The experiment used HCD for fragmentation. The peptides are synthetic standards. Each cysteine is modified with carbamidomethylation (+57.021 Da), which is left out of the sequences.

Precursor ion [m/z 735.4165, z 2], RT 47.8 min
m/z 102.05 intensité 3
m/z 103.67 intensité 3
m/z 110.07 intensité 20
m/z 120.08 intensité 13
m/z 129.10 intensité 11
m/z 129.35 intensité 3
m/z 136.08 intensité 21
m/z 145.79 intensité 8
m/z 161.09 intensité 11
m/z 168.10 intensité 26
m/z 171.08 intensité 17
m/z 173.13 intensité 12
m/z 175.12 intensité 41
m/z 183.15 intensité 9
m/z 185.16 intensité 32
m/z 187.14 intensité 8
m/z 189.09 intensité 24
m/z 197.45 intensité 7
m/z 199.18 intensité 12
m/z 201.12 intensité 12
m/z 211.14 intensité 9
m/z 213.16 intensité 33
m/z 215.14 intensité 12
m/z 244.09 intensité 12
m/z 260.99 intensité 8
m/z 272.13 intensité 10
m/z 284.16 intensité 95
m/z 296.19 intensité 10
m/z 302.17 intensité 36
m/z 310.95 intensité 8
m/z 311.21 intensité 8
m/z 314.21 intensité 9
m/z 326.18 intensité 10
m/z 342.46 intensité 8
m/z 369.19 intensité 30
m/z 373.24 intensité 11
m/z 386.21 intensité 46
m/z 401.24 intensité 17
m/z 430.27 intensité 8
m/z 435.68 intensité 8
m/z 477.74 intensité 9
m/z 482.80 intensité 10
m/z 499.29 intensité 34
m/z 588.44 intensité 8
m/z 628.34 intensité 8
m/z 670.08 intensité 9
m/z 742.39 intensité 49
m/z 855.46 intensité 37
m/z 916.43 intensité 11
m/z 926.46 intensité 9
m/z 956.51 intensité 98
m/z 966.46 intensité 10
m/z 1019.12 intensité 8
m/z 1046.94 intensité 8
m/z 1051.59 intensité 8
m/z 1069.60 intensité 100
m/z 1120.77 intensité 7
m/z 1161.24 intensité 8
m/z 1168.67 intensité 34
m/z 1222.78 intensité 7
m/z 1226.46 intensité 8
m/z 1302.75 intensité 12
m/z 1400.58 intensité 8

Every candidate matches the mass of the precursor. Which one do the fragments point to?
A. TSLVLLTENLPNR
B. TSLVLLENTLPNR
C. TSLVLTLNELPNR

Answer: C

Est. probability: 0.99
Interpreted peaks: imm E = 102.05; a2 = 161.09; b2-H2O = 171.08; internal SL-CO = 173.13; y1 = 175.12; internal LV-CO = 185.16; internal LT-CO = 187.14; b2 = 189.09; internal SL = 201.12; internal LV = 213.16; internal LT = 215.14; internal NE = 244.09; y2-NH3 = 272.13; b3-H2O = 284.16; b3 = 302.17; y3-NH3 = 369.19; a4 = 373.24; y3 = 386.21; b4 = 401.24; y4 = 499.29; y5 = 628.34; y6 = 742.39; y7 = 855.46; y8 = 956.51; y9-H2O = 1051.59; y9 = 1069.60; y10 = 1168.67